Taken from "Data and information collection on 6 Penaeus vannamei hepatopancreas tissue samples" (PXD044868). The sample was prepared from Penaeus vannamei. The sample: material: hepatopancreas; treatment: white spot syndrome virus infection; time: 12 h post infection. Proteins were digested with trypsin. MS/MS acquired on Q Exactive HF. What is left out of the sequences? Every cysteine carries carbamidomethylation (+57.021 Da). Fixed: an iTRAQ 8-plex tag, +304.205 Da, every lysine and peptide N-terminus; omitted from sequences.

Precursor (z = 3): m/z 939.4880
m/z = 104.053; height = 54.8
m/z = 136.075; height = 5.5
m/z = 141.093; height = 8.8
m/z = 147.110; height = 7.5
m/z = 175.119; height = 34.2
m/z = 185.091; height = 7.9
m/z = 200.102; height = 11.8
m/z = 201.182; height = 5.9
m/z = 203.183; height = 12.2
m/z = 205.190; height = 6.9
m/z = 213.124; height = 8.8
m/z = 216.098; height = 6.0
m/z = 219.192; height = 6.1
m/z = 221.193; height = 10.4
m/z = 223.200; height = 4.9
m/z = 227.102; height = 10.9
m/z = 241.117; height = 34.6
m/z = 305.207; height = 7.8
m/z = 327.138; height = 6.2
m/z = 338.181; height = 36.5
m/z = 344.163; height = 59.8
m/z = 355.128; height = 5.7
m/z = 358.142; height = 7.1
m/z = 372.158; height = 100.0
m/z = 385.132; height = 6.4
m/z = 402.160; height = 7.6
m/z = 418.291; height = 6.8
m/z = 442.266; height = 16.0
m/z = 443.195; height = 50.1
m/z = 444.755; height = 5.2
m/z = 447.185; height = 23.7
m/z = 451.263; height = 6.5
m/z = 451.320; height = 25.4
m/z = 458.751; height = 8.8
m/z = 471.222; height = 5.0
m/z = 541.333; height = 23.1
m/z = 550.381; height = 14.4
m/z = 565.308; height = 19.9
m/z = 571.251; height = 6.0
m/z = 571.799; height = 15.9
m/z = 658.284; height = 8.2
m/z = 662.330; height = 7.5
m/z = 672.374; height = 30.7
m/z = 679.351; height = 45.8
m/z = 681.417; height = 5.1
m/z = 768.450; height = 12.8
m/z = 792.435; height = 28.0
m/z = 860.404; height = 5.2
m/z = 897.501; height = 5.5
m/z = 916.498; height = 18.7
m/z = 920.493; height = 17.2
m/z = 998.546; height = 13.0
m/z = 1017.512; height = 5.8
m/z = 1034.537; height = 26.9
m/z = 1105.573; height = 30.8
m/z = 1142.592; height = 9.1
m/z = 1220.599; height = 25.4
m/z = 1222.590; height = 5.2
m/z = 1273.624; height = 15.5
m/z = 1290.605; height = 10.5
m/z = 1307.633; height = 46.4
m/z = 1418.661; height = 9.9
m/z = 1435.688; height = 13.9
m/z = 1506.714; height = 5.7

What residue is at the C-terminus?
Lysine (K)

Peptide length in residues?
19 residues.

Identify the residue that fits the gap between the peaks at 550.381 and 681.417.
Gap: 131.036 | Match: methionine (M) | Residue mass: 131.040

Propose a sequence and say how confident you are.
HVMPFPEMPSFDVTESMVK, good

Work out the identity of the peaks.
104.053: immonium M
358.142: int. PEM
442.266: b1
447.185: int. PSFD
451.320: y1
458.751: b5++
471.222: int. PFPE
541.333: b2
550.381: y2
571.799: b7++
672.374: b3
681.417: y3
768.450: y4
860.404: b12++
897.501: y5
916.498: b5
998.546: y6
1142.592: b7
1273.624: b8